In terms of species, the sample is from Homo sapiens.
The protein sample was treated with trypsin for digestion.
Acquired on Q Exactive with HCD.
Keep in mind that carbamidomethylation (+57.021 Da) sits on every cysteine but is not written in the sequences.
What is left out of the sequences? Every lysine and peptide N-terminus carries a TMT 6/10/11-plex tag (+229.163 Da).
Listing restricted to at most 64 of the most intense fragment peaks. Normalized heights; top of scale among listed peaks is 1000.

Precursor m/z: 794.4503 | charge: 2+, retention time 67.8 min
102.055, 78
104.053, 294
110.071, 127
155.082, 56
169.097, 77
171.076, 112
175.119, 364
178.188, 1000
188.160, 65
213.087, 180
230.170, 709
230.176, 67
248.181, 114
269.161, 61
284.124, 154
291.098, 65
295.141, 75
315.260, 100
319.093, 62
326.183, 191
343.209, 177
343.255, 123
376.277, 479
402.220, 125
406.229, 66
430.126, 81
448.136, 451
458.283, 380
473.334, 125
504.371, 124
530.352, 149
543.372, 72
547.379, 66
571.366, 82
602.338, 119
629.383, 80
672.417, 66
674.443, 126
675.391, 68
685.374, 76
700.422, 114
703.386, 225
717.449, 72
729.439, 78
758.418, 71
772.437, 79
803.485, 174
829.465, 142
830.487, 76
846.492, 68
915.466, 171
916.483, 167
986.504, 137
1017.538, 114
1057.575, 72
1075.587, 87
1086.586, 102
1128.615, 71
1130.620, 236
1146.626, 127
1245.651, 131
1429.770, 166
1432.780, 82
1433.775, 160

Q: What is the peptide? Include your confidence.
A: LDLTGTSGTAVPAR [near certain]

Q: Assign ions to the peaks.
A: 230.170 -> whole tag; 458.283 -> b2; 175.119 -> y1; 1130.620 -> y12; 326.183 -> y3-NH3; 343.209 -> y3; 916.483 -> y10; 1245.651 -> y13; 1146.626 -> b10; 343.255 -> b1; 1017.538 -> y11; 315.260 -> a1; 1075.587 -> b9; 571.366 -> b3; 729.439 -> b5; 830.487 -> b6; 543.372 -> a3; 1057.575 -> b9-H2O; 758.418 -> y8; 1128.615 -> b10-H2O; 672.417 -> b4

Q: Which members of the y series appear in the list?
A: y1, y3, y8, y10, y11, y12 and y13.

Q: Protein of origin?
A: Heat shock 70 kDa protein 12A (HSPA12A, O43301), residues 626 to 639.